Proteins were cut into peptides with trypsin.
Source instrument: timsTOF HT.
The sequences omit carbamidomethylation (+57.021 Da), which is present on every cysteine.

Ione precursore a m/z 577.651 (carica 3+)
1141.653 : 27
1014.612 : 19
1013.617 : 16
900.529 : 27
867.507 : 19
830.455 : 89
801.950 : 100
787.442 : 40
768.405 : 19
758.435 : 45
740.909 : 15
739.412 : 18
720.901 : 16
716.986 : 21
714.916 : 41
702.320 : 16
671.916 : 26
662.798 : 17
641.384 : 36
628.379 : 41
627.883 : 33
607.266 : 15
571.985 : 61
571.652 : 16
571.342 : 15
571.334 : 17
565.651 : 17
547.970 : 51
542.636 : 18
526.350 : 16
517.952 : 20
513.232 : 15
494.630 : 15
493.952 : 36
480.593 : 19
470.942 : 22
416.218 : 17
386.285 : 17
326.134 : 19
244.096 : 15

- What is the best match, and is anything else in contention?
  AGSSSSLQLLFDHLKK (99%)

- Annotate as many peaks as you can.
  m/z 787.442: y6
m/z 900.529: y7
m/z 1013.617: y8
m/z 571.342: y9^2
m/z 627.883: y10^2
m/z 714.916: y12^2
m/z 758.435: y13^2
m/z 801.950: y14^2
m/z 830.455: y15^2
m/z 571.652: p-18^3
m/z 571.985: p-17^3
m/z 416.218: int SSLQ
m/z 628.379: y10^2 iso1
m/z 1014.612: y8 iso1

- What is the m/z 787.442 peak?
  m/z 787.442 = y6; the last 6 residues (FDHLKK), charge 1+.